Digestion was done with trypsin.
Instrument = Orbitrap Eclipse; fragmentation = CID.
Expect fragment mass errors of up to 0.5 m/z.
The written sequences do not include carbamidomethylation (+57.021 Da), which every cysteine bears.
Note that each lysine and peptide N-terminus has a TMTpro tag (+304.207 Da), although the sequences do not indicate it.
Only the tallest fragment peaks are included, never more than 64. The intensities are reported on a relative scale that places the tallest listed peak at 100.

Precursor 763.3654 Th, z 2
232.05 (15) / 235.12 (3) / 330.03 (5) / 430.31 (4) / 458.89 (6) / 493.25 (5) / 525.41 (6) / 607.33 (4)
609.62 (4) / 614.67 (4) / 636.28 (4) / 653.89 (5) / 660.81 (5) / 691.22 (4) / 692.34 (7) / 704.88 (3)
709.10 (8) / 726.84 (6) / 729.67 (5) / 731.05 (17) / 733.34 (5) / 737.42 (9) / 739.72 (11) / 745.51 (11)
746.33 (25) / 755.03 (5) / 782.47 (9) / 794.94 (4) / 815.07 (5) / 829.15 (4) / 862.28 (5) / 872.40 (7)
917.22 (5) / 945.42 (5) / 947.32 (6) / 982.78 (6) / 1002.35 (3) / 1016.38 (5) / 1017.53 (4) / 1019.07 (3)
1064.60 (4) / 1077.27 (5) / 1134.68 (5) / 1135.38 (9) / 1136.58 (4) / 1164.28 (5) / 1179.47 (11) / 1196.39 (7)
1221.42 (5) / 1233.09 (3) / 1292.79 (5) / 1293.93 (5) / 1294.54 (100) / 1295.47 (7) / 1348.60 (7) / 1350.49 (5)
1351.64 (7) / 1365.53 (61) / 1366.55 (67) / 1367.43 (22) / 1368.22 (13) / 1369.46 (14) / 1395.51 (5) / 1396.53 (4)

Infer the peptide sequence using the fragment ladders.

A neutral mass of 1524.716 Da follows from the precursor at m/z 763.3654 with charge 2+.

b ladder, starting at 1.007 for a proton, read from the N-terminus:
b2 525.41: +524.40 = a gap that may be G + Y, after taking off the terminal +304.21 (this step gives no order)
b4 782.47: +257.06 = a gap that may be A + W, or C(+57.02) + P, or E + Q, or R + T (this step gives no order)
b5 945.42: +162.95 = Y
b6 1016.38: +70.96 = A
b7 1179.47: +163.09 = Y
b8 1294.54: +115.07 = D
b9 1351.64: +57.10 = G
From the last b ion to the whole peptide (MH+, less water): 156.07 = R

These steps get as far as [524.40 Da][257.06 Da]YAYDGR, leaving the gaps open.

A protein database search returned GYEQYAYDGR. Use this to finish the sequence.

[TMTpro]-GY weighs 524.292, for the gap of 524.40.
EQ weighs 257.101, for the gap of 257.06.
Its calculated mass is 1524.717 Da, and the precursor gives 1524.716.

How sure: 0.99
Ions assigned:
- 232.05: y2
- 493.25: y4-NH3
- 525.41: b2
- 636.28: b3-H2O
- 782.47: b4
- 872.40: y7
- 945.42: b5
- 1016.38: b6
- 1017.53: b6 M+1
- 1179.47: b7
- 1294.54: b8
- 1295.47: b8 M+1
- 1351.64: b9